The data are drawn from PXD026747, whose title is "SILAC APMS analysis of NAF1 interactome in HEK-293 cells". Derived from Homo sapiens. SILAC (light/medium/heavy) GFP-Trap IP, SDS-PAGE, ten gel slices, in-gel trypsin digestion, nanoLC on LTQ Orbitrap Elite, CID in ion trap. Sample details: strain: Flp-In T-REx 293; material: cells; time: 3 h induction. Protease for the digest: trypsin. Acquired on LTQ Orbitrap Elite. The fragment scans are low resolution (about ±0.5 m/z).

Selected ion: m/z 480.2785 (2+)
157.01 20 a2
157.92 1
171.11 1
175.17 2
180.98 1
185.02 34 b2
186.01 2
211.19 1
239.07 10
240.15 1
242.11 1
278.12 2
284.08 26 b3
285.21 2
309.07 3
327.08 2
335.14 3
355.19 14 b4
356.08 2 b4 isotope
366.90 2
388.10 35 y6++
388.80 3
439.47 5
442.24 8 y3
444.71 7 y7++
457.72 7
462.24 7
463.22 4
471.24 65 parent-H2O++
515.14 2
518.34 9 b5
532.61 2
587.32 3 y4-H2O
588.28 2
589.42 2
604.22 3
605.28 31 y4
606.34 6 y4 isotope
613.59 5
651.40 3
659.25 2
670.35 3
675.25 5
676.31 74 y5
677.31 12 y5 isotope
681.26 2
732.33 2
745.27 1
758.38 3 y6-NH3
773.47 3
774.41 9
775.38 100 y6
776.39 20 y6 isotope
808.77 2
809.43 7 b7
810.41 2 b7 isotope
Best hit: ALVAYYQK[Label:2H(4)] (prob. 99%)
Mods: a SILAC label on K8; Calculated monoisotopic mass: 958.5426 Da; Precursor error: -0.1 ppm; Cleavages seen: 6 of 7; From protein: Small ribosomal subunit protein uS9 (RPS16, P62249); Residues: 91-98; Taxon: Homo sapiens; Neutral mass: 958.542 Da; Order not fixed by the main ion series: Y6-Q7